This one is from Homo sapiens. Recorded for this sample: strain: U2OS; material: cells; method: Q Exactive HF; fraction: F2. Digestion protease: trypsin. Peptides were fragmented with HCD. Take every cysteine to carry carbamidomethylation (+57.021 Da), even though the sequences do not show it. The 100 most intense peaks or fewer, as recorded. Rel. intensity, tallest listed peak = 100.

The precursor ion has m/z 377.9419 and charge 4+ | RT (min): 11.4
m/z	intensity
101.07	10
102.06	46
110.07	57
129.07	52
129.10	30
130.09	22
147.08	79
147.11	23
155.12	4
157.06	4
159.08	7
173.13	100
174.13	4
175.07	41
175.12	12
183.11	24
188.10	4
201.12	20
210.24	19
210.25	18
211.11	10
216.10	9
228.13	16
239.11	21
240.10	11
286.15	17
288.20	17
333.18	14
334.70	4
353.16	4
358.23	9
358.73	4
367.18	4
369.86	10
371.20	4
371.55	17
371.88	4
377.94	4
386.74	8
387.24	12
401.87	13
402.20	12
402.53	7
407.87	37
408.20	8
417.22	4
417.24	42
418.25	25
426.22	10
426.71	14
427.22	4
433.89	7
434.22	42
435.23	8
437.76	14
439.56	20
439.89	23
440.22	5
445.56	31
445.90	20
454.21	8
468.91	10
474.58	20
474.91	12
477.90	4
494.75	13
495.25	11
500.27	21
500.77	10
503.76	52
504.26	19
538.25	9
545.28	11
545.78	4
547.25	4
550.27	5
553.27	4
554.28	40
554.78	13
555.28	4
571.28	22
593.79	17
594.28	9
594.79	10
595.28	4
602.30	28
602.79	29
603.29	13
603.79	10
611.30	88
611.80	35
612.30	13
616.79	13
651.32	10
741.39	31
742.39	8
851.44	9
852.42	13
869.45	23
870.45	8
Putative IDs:
1. SSLNTHQGIHTGEK: 0.99
PTMs: none; Elemental formula: C62H101N21O23; Theoretical neutral mass: 1507.7379 Da; Error: +0.4 ppm; Explained intensity: 72%; Backbone bonds with an ion: 11 of 13; Protein match: Zinc finger and SCAN domain-containing protein 2 (ZSCAN2, Q7Z7L9); Protein's organism: Homo sapiens; Precursor neutral mass: 1507.738 Da; Order taken from the database: G8-I9, G12-E13
Fragment matches:
immonium Q: 101.07
immonium E: 102.06
immonium H: 110.07
y1-H2O: 129.10
y1-NH3: 130.09
a2: 147.08
y1: 147.11
b2-H2O: 157.06
int(TG): 159.08
int(SL-CO): 173.13
int(SL-CO)+i: 174.13
b2: 175.07
int(SL-H2O): 183.11
int(NT-CO): 188.10
int(SL): 201.12
int(NT): 216.10
int(LN): 228.13
int(TH): 239.11
y5(2+): 286.15
y3: 333.18
int(NTH): 353.16
y10(3+): 369.86
y7(2+): 371.20
p(4+): 377.94
y11(3+): 407.87
y11(3+)+i: 408.20
y8-H2O(2+): 426.22
y8-NH3(2+): 426.71
y8-NH3(2+)+i: 427.22
y4: 434.22
y4+i: 435.23
y12(3+): 445.56
y12(3+)+i: 445.90
y13(3+): 474.58
y13(3+)+i: 474.91
y9-H2O(2+): 494.75
y9-H2O(2+)+i: 495.25
y9(2+): 503.76
y9(2+)+i: 504.26
y10-H2O(2+): 545.28
y10-H2O(2+)+i: 545.78
y5-H2O: 553.27
y10(2+): 554.28
y10(2+)+i: 554.78
y10(2+)+2i: 555.28
y5: 571.28
y11-H2O(2+): 602.30
y11-NH3(2+): 602.79
y11-NH3(2+)+i: 603.29
y11-NH3(2+)+2i: 603.79
y11(2+): 611.30
y11(2+)+i: 611.80
y11(2+)+2i: 612.30
y7: 741.39
y7+i: 742.39
y8-H2O: 851.44
y8-NH3: 852.42
y8: 869.45
y8+i: 870.45